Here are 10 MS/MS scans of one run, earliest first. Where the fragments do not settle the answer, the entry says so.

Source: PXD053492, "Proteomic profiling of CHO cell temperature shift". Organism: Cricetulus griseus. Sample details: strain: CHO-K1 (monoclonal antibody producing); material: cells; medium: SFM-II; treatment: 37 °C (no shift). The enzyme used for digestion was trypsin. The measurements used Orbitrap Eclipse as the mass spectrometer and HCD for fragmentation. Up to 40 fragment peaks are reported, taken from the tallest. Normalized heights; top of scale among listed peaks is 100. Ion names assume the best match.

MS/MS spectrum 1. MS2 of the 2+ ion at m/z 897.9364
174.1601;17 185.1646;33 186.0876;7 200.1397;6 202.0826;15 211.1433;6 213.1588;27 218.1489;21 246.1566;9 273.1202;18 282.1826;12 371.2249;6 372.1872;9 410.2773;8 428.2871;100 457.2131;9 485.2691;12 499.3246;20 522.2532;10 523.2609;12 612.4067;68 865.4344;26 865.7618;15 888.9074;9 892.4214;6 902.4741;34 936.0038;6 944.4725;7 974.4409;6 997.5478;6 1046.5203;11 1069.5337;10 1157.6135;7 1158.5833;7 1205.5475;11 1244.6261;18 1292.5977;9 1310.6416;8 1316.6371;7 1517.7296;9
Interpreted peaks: 185.16 a2 | 186.09 internal NA | 200.14 y2-H2O | 202.08 internal SN | 211.14 internal PL | 213.16 b2 | 218.15 y2 | 273.12 internal SNA | 282.18 b3-H2O | 372.19 internal VSNA | 410.28 y4-H2O | 428.29 y4 | 485.27 b5 | 499.32 y5 | 888.91 parent-NH3++
Peptide candidates:
1) IVSNASC[Carbamidomethyl]TTNC[Carbamidomethyl]SAPLAK at M+1 (favoured)

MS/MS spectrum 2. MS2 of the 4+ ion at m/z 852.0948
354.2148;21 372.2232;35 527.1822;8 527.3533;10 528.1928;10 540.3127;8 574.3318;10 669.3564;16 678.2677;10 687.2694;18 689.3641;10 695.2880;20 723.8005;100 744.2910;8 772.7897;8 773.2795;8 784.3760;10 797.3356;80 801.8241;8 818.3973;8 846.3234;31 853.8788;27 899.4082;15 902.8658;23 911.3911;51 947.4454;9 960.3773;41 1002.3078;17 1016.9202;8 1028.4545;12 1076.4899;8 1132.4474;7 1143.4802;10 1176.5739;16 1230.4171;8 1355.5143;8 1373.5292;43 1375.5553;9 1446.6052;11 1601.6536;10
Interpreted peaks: 354.21 b4-H2O | 372.22 b4 | 528.19 internal PAEDD | 540.31 b6 | 574.33 y5 | 669.36 b7 | 678.27 b13-H2O++ | 687.27 b13++ | 689.36 y6 | 695.29 y12-H3PO4++ | 723.80 y13-H3PO4++ | 772.79 y13++ | 784.38 b8 | 797.34 y14-H3PO4++ | 818.40 y7 | 846.32 y14++ | 853.88 y15-H3PO4++ | 899.41 b9 | 902.87 y15++ | 911.39 y16-H3PO4++ | 947.45 y8 | 960.38 y16++ | 1016.92 y17++ | 1028.45 b10 | 1076.49 y9 | 1143.48 b11 | 1355.51 b13-H2O | 1373.53 b13 | 1446.61 y13-H3PO4 | 1601.65 b15
Peptide candidates:
1) KAATPAEDDEDDDIDLFGS[Phospho]DEEEEDKEAAR (probable)
PTMs: phosphorylation on S19
Calculated mass: 3404.3577 Da

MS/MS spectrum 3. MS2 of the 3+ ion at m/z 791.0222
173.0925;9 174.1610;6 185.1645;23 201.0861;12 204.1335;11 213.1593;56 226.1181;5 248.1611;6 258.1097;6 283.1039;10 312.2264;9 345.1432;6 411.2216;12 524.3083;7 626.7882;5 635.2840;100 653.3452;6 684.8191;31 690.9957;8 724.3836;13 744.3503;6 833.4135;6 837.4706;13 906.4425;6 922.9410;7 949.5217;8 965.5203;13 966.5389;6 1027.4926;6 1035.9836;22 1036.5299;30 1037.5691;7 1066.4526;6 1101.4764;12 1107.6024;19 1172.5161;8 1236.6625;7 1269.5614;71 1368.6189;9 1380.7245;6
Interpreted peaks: 283.10 b3-H2O | 684.82 y13-H2O++ | 691.00 y19+++ | 744.35 y14++ | 922.94 y17++ | 949.52 y9 | 1035.98 y19++
Peptide candidates:
1) EGNPEEDLTADQTNAQAAALYK and a sodium ion in place of a proton (+21.982 Da), position not fixed by the fragments (uncertain)

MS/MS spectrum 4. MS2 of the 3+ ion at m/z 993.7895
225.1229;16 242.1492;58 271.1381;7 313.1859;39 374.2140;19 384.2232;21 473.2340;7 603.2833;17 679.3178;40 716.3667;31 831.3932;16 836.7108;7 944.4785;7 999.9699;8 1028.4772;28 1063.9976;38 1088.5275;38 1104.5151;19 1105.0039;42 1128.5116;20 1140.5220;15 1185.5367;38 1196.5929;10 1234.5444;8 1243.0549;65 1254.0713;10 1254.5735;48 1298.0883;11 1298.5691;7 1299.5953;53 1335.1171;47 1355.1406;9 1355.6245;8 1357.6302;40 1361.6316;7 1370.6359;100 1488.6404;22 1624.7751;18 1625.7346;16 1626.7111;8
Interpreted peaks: 225.12 b2-NH3 | 242.15 b2 | 271.14 internal QAA | 313.19 b3 | 374.21 y4 | 384.22 b4 | 603.28 y7 | 716.37 y8 | 831.39 y9 | 944.48 y10 | 1088.53 y12 | 1185.54 y13 | 1196.59 b12 | 1355.62 y15 | 1624.78 b16
Peptide candidates:
1) LQAALDNEAGGRPAMEP[Oxidation]GN[Ammonia-loss]GSLDLGGDAAGR (outside chance)

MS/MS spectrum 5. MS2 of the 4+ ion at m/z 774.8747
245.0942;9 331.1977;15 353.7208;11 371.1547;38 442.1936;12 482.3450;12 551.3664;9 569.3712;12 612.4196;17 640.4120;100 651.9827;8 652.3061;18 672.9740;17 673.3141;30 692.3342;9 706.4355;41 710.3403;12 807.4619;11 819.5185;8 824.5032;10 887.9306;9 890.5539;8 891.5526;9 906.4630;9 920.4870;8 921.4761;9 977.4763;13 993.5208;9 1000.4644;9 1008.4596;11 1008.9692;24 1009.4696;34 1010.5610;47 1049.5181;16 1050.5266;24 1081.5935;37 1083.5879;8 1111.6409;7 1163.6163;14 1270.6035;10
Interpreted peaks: no ion series assigned
Peptide candidates: unknown

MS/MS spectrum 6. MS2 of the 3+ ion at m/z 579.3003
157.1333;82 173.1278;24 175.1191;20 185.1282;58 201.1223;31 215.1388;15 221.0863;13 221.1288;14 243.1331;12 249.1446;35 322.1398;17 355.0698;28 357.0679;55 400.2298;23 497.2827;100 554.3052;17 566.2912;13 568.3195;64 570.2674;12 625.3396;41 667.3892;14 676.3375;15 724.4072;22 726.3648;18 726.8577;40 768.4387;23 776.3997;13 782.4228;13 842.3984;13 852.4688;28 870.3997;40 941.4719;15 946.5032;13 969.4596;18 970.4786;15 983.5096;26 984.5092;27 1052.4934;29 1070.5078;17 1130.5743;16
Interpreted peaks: 157.13 a2 | 175.12 y1 | 185.13 b2 | 322.14 internal TGY | 554.31 y4 | 625.34 y5 | 724.41 y6 | 726.36 y12++ | 852.47 y7 | 983.51 y8 | 984.51 y8 iso1 | 1130.57 y9
Peptide candidates:
1) ALVTGYFMQVAHLER at M+1 (outside chance)
2) ALVTGYFMQ[Deamidated]VAHLER (outside chance)
A deamidated peptide is hard to tell from a heavier isotope of the unmodified one.

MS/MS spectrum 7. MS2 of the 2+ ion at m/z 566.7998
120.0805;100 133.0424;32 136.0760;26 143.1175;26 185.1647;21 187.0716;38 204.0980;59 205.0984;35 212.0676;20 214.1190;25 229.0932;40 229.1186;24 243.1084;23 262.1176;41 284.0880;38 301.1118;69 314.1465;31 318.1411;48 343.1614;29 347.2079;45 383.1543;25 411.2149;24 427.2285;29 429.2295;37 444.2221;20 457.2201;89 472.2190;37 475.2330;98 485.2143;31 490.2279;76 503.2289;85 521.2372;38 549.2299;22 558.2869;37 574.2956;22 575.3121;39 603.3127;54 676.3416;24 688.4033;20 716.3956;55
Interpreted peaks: 120.08 immonium F | 187.07 y2-NH3 | 204.10 y2 | 205.10 b2 | 262.12 b3 | 301.11 y3-NH3 | 318.14 y3 | 343.16 internal GGID | 472.22 b5-H2O | 490.23 b5 | 558.29 parent-NH3++ | 603.31 b6 | 688.40 a7 | 716.40 b7
Peptide candidates:
1) FGGIDILVNNA (secure)
PTMs: none
Calculated mass: 1131.5924 Da
Specificity: one end was not made by the enzyme

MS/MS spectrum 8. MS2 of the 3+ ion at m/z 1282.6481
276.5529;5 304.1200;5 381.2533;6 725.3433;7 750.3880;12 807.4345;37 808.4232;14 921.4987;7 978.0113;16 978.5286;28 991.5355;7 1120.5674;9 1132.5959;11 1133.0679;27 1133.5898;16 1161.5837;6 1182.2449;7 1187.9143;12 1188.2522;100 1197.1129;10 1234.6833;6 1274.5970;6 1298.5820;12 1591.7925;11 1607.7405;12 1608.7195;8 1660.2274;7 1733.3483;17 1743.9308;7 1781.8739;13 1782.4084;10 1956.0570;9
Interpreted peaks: 381.25 b4 | 921.50 y8 | 978.53 y18++ | 1133.07 y21++ | 1161.58 y22++ | 1188.25 y36+++ | 1197.11 y23++ | 1591.79 y32++ | 1733.35 y35++ | 1743.93 y16 | 1781.87 y36++ | 1956.06 y18
Peptide candidates:
1) LGLPPGEASSVSGTAEAGPPDPDEPAVLLEAIGPVHQN[Deamidated]R (outside chance)
2) LGLPPGEASSVSGTAEAGPPDPDEPAVLLEAIGPVHQ[Deamidated]NR (outside chance)
These differ only in where the modification sits.

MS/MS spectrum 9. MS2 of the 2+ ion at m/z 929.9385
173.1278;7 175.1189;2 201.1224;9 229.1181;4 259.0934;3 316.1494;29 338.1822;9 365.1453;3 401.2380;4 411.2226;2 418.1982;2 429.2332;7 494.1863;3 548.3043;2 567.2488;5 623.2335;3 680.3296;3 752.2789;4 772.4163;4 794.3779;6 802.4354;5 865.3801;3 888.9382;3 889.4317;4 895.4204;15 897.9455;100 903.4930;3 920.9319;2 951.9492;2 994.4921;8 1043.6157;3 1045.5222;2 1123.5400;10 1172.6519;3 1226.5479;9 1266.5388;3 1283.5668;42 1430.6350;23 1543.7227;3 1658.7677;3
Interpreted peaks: 173.13 a2 | 175.12 y1 | 201.12 b2 | 229.12 internal LD | 316.15 b3 | 338.18 y2 | 401.24 a4 | 411.22 b4-H2O | 429.23 b4 | 567.25 y4 | 680.33 y5 | 794.38 y6 | 865.38 b8 | 895.42 y7 | 920.93 parent-H2O++ | 994.49 y8 | 1123.54 y9 | 1226.55 y10 | 1266.54 y11-NH3 | 1283.57 y11 | 1430.64 y12 | 1543.72 y13
Peptide candidates:
1) SLDLFGCEVTNLNDYR (secure)
PTMs: none
Calculated mass: 1857.8567 Da

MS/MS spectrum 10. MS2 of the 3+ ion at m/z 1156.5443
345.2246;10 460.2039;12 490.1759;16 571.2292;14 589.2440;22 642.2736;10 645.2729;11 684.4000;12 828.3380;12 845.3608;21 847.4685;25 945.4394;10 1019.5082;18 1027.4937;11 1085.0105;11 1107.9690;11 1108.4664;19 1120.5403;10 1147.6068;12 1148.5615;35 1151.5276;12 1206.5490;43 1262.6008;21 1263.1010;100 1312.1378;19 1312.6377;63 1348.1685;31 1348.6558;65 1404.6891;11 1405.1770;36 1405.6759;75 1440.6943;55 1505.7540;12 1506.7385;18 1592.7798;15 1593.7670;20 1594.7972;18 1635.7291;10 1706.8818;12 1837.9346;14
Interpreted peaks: 345.22 y3 | 490.18 b5 | 571.23 b6-H2O | 589.24 b6 | 642.27 b7-H2O | 684.40 y6 | 828.34 b9-NH3 | 845.36 b9 | 847.47 y7 | 1019.51 y9 | 1147.61 y10 | 1262.60 y24++ | 1312.14 y25++ | 1404.69 y27++ | 1505.75 y14 | 1592.78 y15
Peptide candidates:
1) AESSDVANAVLDGADCIMLSGETAKGDYPLEAVR (probable)
PTMs: none
Calculated mass: 3466.6232 Da